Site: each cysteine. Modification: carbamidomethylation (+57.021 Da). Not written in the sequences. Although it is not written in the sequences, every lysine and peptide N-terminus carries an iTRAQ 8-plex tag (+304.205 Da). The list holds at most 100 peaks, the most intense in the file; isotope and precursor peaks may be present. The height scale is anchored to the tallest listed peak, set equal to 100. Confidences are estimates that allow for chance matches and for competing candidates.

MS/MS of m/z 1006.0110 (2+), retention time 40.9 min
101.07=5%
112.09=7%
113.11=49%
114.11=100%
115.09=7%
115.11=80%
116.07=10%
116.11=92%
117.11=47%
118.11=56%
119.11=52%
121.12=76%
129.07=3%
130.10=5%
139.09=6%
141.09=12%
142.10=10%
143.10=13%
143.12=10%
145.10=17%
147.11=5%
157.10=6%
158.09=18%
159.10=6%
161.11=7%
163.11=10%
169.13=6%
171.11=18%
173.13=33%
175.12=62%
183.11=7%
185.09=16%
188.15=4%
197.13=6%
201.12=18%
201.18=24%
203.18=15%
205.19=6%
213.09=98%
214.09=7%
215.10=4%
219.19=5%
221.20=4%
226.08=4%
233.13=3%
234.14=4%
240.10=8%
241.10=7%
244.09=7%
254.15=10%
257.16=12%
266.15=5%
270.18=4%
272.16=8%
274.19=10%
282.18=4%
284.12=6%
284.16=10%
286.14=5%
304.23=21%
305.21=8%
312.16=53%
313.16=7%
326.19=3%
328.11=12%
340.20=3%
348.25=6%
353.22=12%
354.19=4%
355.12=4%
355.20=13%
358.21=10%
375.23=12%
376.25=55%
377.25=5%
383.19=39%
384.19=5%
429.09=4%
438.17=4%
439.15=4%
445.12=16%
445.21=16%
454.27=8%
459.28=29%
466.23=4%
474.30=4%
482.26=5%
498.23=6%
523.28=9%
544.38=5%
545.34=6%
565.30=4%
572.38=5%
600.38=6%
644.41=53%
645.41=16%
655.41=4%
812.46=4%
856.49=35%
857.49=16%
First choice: AM[+15.9949]LM[+15.9949]EQDPDVAVTVR
Certainty: confident, 99%
PTMs: oxidation on M2 and oxidation on M4 | Molecular formula: C77[13C]7H143N22[15N]O29S2 | Theoretical neutral mass: 2010.0069 Da | Share of listed intensity explained: 64% | Bonds covered: 9 of 14 | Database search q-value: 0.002 | Source protein: Nucleolar complex protein 3 homolog (Noc3l, D4AB23) | Protein positions: 240-254 | Residues the ladder does not order: L3-D7, P8-D9
Fragment annotation:
m/z 101.07: imm Q
m/z 112.09: imm R-NH3
m/z 113.11: reporter ion
m/z 114.11: reporter ion
m/z 115.11: reporter ion
m/z 116.11: reporter ion
m/z 117.11: reporter ion
m/z 118.11: reporter ion
m/z 119.11: reporter ion
m/z 121.12: reporter ion
m/z 158.09: y1-NH3+
m/z 175.12: y1+
m/z 254.15: int. AVT-H2O
m/z 257.16: y2-NH3+
m/z 270.18: int. VAV
m/z 272.16: int. AVT
m/z 274.19: y2+
m/z 286.14: int. DVA
m/z 305.21: cleaved tag
m/z 312.16: int. PDV
m/z 313.16: int. PDV iso1
m/z 328.11: int. DPD
m/z 348.25: a1+
m/z 358.21: y3-NH3+
m/z 375.23: y3+
m/z 376.25: b1+
m/z 377.25: b1+ iso1
m/z 383.19: int. PDVA
m/z 384.19: int. PDVA iso1
m/z 459.28: b2-CH4SO+
m/z 474.30: y4+
m/z 482.26: int. PDVAV
m/z 523.28: b2+
m/z 545.34: y5+
m/z 572.38: b3-CH4SO+
m/z 644.41: y6+
m/z 645.41: y6+ iso1
m/z 856.49: y8+
m/z 857.49: y8+ iso1

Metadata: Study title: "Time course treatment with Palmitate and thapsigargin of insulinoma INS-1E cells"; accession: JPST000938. The sample was taken from Rattus rattus. Recorded for this sample: material: INS-1E insulinoma cells; strain: INS-1E. The peptides result from digestion with trypsin. Instrument and fragmentation method: LTQ Orbitrap Velos, HCD.